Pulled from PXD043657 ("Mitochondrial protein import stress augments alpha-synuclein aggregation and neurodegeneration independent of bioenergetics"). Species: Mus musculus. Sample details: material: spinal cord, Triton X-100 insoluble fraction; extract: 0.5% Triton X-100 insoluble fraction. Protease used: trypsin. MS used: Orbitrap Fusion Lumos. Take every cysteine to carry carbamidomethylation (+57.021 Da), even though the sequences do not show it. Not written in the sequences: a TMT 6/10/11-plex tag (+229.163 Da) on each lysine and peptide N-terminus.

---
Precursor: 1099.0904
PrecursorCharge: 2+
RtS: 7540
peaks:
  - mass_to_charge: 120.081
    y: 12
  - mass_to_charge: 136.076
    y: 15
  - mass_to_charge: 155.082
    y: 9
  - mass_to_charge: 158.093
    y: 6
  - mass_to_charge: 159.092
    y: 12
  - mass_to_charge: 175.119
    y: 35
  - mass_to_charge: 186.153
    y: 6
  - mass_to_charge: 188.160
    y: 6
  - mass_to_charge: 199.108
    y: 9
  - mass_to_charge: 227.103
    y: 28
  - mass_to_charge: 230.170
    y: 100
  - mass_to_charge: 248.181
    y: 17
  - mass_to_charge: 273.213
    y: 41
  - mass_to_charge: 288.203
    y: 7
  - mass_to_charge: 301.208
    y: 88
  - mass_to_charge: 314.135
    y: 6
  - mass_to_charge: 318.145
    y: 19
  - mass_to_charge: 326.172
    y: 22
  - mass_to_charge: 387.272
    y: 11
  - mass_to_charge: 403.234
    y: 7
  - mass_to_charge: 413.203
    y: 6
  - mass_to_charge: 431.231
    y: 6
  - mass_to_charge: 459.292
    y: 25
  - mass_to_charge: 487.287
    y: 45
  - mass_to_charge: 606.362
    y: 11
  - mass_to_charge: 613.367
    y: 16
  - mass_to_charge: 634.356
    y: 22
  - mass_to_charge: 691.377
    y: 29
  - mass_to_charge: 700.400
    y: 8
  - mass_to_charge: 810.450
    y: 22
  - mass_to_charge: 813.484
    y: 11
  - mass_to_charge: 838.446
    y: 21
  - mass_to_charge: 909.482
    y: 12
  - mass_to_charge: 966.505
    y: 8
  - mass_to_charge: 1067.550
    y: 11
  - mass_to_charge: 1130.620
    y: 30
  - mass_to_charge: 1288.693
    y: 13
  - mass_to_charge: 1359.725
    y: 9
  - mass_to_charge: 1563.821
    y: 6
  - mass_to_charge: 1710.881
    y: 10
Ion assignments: 120.081 is Imm-F; 136.076 is Imm-Y; 155.082 is int. PG; 158.093 is y1-NH3; 159.092 is Imm-W; 175.119 is y1; 199.108 is int. TP; 227.103 is int. PE; 230.170 is intact tag; 273.213 is a1; 288.203 is y2; 301.208 is b1; 314.135 is int. SPE; 318.145 is int. PGY; 326.172 is int. PEV; 387.272 is y3; 413.203 is int. SPEV; 431.231 is int. PGYL; 459.292 is a2; 487.287 is b2; 606.362 is a3; 613.367 is y5; 634.356 is b3; 691.377 is b4; 700.400 is y6; 810.450 is a5; 813.484 is y7; 838.446 is b5; 909.482 is b6; 966.505 is b7; 1067.550 is b8; 1130.620 is y10; 1288.693 is y12; 1359.725 is y13; 1563.821 is y15; 1710.881 is y16
Assignment: AWFGFAGTPGYLSPEVLR, almost certain, 99%
Calculated mass: 2196.1571 Da | Mass error: +4.2 ppm | Share of listed intensity explained: 95% | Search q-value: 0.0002 | Specificity: one end was not made by the enzyme